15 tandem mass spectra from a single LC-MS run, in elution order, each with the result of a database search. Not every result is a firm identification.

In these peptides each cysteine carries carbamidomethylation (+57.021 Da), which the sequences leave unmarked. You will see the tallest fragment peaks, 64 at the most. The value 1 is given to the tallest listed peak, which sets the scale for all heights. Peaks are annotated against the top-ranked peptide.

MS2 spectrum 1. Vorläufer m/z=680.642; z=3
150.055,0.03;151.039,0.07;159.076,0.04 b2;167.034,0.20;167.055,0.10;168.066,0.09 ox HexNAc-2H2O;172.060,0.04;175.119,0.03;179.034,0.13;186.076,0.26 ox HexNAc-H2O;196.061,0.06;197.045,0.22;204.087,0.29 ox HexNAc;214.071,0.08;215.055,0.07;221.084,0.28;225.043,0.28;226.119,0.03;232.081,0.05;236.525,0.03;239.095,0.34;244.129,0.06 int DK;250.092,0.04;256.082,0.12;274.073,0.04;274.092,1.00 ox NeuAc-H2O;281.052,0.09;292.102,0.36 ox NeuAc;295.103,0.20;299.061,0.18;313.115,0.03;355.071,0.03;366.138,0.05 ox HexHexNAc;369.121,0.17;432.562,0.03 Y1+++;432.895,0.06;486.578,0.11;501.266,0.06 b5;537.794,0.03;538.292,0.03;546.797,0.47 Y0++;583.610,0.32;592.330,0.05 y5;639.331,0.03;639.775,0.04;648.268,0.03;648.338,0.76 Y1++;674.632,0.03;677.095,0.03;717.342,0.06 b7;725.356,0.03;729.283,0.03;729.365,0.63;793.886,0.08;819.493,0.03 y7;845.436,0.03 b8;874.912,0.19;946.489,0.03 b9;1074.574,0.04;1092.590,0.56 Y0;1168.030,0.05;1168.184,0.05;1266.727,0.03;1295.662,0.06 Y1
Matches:
1) SADKVTDKTK with O-linked sugar of composition HexNAc1Hex1NeuAc2 (+947.323 Da); the site is not settled 90%

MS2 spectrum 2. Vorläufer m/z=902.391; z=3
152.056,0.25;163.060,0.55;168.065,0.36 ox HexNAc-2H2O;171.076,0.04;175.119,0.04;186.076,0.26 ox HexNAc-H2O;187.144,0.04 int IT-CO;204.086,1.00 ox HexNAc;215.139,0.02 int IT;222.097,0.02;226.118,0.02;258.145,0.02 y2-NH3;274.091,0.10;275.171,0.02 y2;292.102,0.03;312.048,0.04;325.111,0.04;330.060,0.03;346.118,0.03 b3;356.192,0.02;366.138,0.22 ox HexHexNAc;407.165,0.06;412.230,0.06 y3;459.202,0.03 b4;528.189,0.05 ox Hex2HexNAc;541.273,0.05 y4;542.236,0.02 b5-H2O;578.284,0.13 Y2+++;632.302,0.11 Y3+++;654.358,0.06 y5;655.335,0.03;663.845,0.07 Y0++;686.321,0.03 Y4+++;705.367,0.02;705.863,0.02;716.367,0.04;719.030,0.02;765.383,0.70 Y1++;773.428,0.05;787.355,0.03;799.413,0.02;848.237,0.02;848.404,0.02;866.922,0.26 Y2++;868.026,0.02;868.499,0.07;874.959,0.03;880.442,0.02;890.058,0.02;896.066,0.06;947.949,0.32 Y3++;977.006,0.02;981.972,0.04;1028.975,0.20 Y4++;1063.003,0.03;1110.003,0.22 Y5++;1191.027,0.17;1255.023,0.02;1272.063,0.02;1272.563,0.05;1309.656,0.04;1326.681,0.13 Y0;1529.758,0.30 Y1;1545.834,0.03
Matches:
1) CANITIIEHQK plus an N-glycan near 1378 Da; its composition is open 90%

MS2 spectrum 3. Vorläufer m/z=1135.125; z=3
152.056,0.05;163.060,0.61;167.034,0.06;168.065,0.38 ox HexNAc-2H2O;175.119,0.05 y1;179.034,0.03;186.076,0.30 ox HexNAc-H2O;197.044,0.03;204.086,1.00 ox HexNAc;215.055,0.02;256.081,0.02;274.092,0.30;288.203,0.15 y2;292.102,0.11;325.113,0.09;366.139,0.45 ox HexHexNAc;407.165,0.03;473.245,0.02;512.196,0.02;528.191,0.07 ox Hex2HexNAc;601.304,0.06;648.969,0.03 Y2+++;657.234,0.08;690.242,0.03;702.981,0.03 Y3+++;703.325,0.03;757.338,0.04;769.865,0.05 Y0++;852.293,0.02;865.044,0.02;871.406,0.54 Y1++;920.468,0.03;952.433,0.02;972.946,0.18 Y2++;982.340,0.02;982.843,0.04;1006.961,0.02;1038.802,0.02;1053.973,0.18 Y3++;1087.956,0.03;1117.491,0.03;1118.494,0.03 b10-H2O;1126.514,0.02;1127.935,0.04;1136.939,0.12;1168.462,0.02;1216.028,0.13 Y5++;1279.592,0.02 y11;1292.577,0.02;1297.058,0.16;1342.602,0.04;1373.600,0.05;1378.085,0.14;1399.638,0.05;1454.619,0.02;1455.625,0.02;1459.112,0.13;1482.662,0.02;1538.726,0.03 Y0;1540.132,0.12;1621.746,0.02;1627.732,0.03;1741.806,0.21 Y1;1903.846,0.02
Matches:
1) KMSVCTDNVTDLR, glycosylated (about 1865 Da of glycan, composition uncertain) 90%

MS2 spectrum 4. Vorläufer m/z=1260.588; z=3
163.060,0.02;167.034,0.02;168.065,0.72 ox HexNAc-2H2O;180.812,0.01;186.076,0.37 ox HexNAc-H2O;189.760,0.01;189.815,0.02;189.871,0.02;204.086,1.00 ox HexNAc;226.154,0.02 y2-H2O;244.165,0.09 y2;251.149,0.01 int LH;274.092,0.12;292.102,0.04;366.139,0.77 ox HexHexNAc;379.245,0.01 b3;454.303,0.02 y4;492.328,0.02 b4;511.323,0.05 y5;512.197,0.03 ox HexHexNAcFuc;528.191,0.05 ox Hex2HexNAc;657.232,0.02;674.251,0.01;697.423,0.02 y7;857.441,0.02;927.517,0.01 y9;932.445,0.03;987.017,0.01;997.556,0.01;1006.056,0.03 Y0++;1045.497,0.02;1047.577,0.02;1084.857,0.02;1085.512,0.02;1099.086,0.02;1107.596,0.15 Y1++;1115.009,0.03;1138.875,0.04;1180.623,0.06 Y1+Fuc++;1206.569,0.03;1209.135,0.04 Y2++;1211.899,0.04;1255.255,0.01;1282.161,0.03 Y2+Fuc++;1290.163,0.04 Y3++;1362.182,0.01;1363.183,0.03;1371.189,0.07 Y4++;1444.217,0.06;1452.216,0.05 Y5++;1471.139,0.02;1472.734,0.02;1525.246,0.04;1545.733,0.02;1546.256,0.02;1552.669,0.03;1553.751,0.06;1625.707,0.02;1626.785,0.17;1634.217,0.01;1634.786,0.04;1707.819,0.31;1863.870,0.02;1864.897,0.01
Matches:
1) KLHINHNNLTESVGPLPK carrying about 1769 Da of N-glycan of unsettled composition 90%

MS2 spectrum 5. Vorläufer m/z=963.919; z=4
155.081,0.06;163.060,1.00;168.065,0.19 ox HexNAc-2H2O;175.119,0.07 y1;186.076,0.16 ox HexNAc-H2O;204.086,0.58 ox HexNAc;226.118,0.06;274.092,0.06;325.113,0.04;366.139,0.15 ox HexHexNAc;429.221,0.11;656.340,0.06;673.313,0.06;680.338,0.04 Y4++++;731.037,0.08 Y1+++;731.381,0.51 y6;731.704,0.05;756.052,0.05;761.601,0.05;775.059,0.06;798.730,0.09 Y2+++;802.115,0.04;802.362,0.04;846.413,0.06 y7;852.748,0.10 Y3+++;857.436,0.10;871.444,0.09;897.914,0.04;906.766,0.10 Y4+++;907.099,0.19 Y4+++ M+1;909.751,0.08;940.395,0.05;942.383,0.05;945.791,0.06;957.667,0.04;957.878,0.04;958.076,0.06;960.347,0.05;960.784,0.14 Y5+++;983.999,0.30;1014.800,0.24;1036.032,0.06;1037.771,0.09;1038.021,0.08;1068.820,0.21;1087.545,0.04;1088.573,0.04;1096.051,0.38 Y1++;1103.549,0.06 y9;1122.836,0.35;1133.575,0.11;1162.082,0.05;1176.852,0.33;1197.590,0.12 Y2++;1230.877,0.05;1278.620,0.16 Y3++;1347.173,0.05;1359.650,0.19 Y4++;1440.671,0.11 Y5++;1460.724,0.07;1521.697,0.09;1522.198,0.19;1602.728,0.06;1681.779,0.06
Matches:
1) IRIN[Glycan:HexNAc2Hex9]TTADEKDPTNPFR 90%
Modified residues: an N-glycan of composition HexNAc2Hex9 on N4
Bonds covered: 4 of 16
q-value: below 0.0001

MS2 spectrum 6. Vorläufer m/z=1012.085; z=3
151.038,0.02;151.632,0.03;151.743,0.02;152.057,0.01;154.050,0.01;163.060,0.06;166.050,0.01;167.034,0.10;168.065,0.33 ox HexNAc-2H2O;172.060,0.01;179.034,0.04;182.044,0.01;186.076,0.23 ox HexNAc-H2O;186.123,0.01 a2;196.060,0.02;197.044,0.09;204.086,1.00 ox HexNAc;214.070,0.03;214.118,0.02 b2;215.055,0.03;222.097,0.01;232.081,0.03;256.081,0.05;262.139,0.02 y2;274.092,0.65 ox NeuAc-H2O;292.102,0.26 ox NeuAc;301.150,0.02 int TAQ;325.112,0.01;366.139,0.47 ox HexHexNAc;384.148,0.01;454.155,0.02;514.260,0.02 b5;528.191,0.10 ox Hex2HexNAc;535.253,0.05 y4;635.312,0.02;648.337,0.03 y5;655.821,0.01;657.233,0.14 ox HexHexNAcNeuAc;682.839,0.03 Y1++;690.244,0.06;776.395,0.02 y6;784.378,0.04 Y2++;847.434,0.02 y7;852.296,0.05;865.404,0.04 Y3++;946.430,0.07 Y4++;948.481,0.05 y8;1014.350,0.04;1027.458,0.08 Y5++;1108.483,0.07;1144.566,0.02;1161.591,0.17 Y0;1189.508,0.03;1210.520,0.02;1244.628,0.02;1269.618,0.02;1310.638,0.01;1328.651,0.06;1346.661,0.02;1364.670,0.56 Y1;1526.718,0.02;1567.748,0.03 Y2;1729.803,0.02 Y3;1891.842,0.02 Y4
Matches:
1) N[Glycan:HexNAc3Hex6NeuAc1]VTAQICIDK 90%
Modified residues: an N-glycan of composition HexNAc3Hex6NeuAc1 on N1
Bonds covered: 6 of 9
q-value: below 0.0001

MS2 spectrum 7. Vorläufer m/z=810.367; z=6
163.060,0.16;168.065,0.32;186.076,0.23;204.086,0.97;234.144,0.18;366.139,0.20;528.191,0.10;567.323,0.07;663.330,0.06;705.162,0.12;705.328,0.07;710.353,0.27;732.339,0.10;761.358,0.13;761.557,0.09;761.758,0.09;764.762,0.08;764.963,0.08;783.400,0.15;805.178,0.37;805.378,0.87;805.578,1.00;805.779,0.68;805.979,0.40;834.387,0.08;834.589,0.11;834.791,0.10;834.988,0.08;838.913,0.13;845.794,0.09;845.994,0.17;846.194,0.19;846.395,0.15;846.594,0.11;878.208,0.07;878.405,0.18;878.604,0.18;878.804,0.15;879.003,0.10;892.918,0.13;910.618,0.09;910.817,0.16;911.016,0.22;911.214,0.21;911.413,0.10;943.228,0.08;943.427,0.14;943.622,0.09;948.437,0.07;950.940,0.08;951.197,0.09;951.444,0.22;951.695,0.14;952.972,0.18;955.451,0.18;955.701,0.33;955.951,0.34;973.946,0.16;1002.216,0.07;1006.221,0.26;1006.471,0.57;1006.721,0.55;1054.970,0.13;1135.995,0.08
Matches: no peptide assigned

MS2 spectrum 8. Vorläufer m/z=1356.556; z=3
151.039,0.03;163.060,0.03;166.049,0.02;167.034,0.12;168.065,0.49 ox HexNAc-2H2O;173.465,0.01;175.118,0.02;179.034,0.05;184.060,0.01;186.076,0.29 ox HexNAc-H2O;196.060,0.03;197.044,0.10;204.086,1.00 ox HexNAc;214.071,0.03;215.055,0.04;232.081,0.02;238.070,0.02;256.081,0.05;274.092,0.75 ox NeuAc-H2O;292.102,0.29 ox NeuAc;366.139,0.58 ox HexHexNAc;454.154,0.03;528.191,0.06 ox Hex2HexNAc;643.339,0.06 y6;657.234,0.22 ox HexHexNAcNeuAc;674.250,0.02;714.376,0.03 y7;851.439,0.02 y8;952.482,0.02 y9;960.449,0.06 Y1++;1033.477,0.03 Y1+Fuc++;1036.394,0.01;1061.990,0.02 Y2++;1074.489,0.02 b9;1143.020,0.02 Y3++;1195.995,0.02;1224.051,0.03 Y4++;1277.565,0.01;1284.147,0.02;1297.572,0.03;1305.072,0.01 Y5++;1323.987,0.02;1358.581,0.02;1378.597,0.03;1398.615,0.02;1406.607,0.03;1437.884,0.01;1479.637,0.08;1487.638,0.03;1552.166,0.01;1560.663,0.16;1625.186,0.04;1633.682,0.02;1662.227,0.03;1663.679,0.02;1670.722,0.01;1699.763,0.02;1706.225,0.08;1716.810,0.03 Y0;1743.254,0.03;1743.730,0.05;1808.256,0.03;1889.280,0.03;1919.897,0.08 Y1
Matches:
1) SFMVN[Glycan:HexNAc4Hex5Fuc1NeuAc2]WTHAPGNVEK 90%
Modified residues: an N-glycan of composition HexNAc4Hex5Fuc1NeuAc2 on N5
Bonds covered: 4 of 14
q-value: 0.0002

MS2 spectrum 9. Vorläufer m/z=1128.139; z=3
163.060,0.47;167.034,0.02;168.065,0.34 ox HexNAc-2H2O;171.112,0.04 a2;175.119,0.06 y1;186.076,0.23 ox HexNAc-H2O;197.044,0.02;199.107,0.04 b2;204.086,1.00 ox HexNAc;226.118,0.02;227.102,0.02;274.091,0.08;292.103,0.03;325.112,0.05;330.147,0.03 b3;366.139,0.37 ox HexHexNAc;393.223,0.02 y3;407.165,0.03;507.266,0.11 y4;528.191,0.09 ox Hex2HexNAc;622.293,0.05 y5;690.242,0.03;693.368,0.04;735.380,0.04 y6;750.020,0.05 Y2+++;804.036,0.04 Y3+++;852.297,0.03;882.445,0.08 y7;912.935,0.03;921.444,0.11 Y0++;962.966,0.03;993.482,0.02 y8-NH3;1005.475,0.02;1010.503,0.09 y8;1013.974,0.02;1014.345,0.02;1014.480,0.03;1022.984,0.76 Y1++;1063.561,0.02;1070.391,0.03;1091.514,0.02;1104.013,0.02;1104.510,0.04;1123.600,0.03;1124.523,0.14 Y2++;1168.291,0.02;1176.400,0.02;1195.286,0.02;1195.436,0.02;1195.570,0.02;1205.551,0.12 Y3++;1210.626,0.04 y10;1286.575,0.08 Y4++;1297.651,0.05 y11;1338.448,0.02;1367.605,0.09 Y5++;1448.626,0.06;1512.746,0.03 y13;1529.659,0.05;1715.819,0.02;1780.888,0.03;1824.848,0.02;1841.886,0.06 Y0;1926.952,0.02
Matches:
1) TPMTNSSIQFLDNAFR, glycosylated (about 1541 Da of glycan, composition uncertain) 90%

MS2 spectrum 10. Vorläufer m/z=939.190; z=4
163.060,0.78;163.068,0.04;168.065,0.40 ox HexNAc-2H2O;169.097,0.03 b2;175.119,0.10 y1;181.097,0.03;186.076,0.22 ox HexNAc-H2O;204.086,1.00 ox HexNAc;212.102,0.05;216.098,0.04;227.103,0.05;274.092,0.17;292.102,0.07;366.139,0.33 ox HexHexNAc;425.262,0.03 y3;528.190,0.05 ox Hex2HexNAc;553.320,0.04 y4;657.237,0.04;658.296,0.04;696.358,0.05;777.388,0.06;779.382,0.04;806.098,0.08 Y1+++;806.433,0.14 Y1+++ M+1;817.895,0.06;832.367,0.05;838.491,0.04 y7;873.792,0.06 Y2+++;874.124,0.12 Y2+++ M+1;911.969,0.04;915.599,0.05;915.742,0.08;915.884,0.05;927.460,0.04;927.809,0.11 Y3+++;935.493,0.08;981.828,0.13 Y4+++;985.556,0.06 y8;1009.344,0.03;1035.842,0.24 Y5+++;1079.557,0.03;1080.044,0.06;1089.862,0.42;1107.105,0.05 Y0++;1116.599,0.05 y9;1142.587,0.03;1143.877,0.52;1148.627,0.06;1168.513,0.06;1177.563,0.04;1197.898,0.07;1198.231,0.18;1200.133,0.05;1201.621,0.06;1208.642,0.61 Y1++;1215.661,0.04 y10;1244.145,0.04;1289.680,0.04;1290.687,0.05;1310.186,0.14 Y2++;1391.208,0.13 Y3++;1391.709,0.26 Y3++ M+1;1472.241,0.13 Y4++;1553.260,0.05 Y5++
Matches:
1) APPRNYSVIVMFTALQLHR plus an N-glycan near 1541 Da; its composition is open 90%

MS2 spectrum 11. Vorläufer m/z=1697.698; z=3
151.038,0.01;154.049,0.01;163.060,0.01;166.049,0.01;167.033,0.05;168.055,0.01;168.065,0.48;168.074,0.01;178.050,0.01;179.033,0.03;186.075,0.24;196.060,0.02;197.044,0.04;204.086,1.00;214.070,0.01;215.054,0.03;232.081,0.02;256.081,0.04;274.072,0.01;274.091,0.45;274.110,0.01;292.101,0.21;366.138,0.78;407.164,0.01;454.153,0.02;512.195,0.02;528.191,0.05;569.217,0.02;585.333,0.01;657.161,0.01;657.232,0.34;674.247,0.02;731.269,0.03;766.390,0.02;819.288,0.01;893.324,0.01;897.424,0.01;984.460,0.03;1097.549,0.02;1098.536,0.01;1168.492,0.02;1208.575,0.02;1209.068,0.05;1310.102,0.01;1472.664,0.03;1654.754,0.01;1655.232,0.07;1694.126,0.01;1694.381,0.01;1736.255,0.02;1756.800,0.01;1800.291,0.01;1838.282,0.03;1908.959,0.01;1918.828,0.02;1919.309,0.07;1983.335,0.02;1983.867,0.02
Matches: unknown

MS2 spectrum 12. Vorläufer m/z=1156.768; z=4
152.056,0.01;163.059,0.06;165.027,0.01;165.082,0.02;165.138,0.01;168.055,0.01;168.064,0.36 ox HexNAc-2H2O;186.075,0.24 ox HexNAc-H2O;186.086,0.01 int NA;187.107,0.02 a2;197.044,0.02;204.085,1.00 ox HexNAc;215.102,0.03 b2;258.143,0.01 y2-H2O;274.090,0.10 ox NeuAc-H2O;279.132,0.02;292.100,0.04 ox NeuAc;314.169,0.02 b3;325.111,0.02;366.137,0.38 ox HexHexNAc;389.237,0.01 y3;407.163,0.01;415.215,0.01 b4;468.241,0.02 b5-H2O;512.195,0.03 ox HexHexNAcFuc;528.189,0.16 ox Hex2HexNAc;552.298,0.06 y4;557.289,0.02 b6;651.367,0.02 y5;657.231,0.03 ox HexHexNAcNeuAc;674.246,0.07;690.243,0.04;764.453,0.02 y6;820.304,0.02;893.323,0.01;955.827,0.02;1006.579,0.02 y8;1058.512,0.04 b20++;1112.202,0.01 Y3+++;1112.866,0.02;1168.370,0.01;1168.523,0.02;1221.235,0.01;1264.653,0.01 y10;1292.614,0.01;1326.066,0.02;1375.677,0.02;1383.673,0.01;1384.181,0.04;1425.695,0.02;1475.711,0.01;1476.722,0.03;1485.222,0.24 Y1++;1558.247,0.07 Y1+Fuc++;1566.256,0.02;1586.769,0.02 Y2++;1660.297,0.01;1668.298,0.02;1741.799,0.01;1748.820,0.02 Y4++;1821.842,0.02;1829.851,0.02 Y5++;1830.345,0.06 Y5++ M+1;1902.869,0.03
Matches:
1) DVVTAAGDMLKDN[Glycan:HexNAc3Hex5Fuc1NeuAc1]ATEEEILVYLEK via the M+1 peak 90%
Modified residues: an N-glycan of composition HexNAc3Hex5Fuc1NeuAc1 on N13
Bonds covered: 10 of 24
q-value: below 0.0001

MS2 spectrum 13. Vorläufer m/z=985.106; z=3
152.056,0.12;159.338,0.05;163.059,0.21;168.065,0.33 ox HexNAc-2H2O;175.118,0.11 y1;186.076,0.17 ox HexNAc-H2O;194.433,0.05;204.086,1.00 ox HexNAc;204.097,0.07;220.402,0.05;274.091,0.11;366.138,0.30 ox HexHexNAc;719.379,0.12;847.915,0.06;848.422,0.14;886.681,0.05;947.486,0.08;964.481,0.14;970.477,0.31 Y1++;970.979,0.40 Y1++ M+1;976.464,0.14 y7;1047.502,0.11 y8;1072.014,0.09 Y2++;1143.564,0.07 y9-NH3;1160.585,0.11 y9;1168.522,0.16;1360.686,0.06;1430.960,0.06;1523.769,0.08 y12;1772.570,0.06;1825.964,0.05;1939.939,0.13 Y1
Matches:
1) VN[Glycan:HexNAc2Hex5]YSLLADICNLWR 90%
Modified residues: an N-glycan of composition HexNAc2Hex5 on N2
Bonds covered: 5 of 13
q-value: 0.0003

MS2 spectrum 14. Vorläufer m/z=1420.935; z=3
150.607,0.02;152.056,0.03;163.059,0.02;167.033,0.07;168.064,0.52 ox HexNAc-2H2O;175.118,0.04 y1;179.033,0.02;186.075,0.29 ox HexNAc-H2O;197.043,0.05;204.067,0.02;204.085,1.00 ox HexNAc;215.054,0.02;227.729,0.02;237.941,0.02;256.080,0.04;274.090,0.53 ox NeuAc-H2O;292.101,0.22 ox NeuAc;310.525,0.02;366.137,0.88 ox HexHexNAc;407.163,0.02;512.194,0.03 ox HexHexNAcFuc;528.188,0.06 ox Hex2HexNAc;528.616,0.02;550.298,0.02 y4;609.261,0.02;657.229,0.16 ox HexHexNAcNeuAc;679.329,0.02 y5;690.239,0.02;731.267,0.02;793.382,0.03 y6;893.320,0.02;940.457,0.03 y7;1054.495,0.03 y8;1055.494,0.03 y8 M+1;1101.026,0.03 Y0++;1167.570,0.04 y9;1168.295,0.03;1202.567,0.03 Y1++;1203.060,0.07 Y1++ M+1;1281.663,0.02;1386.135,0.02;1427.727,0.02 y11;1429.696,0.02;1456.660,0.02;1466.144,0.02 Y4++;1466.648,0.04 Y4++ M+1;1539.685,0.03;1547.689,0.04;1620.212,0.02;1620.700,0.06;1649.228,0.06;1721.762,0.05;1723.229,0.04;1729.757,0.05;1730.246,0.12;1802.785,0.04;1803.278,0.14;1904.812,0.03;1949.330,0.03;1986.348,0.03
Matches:
1) ISDN[Glycan:HexNAc4Hex5Fuc1NeuAc1]NTEFLLNFNEFIDR 90%
Modified residues: an N-glycan of composition HexNAc4Hex5Fuc1NeuAc1 on N4
Bonds covered: 8 of 17
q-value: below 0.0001

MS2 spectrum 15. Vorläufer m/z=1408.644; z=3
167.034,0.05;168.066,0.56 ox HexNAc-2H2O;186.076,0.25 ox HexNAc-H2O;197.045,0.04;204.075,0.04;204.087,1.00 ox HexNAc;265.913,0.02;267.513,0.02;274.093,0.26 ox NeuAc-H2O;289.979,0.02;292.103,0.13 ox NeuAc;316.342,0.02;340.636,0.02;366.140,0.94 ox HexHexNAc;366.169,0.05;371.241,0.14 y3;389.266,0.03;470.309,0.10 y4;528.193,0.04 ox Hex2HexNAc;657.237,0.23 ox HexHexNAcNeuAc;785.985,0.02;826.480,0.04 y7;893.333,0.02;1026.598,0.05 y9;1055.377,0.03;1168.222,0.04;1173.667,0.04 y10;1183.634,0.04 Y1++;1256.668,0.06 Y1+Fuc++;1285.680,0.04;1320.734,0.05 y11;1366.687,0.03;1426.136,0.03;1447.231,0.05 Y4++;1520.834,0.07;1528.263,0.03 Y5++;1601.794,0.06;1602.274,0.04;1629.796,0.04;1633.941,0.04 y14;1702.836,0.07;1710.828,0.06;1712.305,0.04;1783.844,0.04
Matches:
1) VSN[Glycan:HexNAc4Hex5Fuc1NeuAc1]QTLSLFFTVLQDVPVR via the M+1 peak 90%
Modified residues: an N-glycan of composition HexNAc4Hex5Fuc1NeuAc1 on N3
Bonds covered: 7 of 18
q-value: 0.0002

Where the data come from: Tissue samples come in paired C and N pieces from nine donors (G2–G10), possibly cancer and adjacent normal tissue. Plasma and RB samples were processed in triplicate with additional pretreatment variants (SMSC, RPR). The proteins had been digested by trypsin. These are HCD spectra.